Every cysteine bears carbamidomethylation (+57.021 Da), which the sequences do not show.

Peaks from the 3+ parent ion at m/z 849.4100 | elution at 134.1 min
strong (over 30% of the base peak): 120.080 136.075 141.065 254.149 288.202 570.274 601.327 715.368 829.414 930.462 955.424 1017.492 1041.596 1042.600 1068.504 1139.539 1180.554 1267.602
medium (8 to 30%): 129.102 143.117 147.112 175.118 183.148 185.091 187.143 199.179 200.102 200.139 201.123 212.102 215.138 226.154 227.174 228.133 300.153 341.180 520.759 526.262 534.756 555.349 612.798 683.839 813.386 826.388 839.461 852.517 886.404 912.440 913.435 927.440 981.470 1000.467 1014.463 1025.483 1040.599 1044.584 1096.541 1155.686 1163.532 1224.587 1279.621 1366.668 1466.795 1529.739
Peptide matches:
#1 (carb)-PLSNAYHELAQVYSTNNPSELR: 0.99
Mods: carbamylation on the N-terminus
Chemical formula: C110H168N32O38
Matched intensity: 70%
From protein: COP9 signalosome complex subunit 3 (COPS3, Q9UNS2)
Organism: Homo sapiens
Precursor neutral mass: 2545.208 Da
Peak assignments: 1017.492 is y9, 1180.554 is y10, 601.327 is y5, 1267.602 is b11, 1139.539 is b10, 1068.504 is b9, 136.075 is imm Y, 930.462 is y8, 829.414 is y7, 141.065 is b1, 955.424 is b8, 288.202 is y2, 715.368 is y6, 570.274 is b10 2+, 254.149 is b2, 175.118 is y1, 1279.621 is y11, 1163.532 is y10-NH3, 1366.668 is b12, 526.262 is b5, 1000.467 is y9-NH3, 200.102 is AQ internal, 534.756 is b9 2+, 226.154 is a2, 913.435 is y8-NH3, 212.102 is NP internal, 200.139 is QV-CO internal, 201.123 is LS internal, 826.388 is b7, 341.180 is b3, 228.133 is QV internal, 1529.739 is b13, 683.839 is b12 2+, 185.091 is PS internal

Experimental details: Taxon: Homo sapiens. Protein digestion was performed with trypsin. Fragmentation by HCD.